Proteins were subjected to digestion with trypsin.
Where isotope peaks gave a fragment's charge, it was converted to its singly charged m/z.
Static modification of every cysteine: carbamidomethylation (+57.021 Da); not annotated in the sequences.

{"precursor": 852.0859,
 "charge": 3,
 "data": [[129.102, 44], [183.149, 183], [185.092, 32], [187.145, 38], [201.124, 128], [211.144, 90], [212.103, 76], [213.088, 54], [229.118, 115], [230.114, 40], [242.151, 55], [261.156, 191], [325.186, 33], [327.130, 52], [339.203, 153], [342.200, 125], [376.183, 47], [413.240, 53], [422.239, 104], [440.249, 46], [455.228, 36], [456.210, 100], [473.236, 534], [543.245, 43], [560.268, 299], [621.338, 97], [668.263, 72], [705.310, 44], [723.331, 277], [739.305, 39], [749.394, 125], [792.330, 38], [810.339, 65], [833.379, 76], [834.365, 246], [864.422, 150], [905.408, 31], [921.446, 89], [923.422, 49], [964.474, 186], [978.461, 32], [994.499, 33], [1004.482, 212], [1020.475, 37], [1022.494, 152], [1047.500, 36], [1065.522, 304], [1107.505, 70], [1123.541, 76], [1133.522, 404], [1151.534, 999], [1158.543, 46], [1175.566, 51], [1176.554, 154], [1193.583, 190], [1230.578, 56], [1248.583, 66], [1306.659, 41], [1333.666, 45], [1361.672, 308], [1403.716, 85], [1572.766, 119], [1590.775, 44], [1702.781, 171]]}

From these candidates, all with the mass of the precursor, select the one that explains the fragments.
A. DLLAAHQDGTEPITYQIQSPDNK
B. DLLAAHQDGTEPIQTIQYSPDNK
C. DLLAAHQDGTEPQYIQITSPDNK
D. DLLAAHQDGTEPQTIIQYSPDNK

B; DLLAAHQDGTEPIQTIQYSPDNK. Matched b and y ions: 18 for A, 22 for B, 16 for C and 19 for D.

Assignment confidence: 0.99
Peak labels:
mz,ion
129.10,y1-18
183.15,internal PI-28
185.09,internal SP
201.12,a2
211.14,internal PI
212.10,internal QT-18
213.09,internal PD
229.12,b2
230.11,internal QT
242.15,internal IQ
261.16,y2
327.13,internal PDN
339.20,internal PIQ
342.20,b3
376.18,y3
413.24,b4
440.25,internal PIQT
455.23,y4-18
456.21,y4-17
473.24,y4
543.25,y5-17
560.27,y5
621.34,b6
723.33,y6
749.39,b7
833.38,y7-18
834.37,y7-17
864.42,b8
921.45,b9
964.47,y8
994.50,a10
1004.48,b10-18
1022.49,b10
1065.52,y9
1123.54,a11
1133.52,b11-18
1151.53,b11
1175.57,y10-18
1176.55,y10-17
1193.58,y10
1230.58,b12-18
1248.58,b12
1306.66,y11
1361.67,b13
1403.72,y12
1572.77,b15-18
1590.78,b15